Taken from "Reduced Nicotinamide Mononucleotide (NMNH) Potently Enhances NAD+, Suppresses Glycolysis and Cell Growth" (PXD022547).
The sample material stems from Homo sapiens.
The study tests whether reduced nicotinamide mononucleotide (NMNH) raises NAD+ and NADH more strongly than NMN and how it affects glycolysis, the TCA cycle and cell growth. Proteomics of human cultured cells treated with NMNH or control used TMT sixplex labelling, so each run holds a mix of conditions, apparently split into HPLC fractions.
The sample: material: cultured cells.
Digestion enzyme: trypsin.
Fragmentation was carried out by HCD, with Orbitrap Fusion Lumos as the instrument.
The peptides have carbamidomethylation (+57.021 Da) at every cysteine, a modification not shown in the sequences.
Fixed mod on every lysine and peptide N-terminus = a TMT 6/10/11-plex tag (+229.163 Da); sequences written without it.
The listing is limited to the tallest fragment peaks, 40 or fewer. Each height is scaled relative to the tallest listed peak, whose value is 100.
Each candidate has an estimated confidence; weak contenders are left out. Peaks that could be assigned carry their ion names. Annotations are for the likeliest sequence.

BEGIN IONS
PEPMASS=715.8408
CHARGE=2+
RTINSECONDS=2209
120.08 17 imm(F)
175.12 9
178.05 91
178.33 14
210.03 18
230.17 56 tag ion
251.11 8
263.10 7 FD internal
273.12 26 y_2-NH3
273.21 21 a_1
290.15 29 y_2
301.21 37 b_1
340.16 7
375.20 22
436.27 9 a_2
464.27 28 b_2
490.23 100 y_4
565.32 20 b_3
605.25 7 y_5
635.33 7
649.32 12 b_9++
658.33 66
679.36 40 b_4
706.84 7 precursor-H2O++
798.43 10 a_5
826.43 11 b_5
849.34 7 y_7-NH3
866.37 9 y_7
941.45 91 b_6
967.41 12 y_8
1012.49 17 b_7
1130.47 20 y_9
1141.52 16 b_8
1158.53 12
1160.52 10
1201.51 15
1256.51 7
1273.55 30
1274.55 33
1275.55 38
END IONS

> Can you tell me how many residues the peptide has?
It contains 10 residues.

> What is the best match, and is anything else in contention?
AYTNFDAERD - 0.99

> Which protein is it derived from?
Annexin A2 (ANXA2, P07355), residues 29 to 38 (other genes whose proteins hold it: 1).

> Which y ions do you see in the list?
y2, y4, y5, y7, y8 and y9.

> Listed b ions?
b1, b2, b3, b4, b5, b6, b7, b8 and b9.

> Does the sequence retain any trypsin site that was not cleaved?
1; cleavage was missed after R9.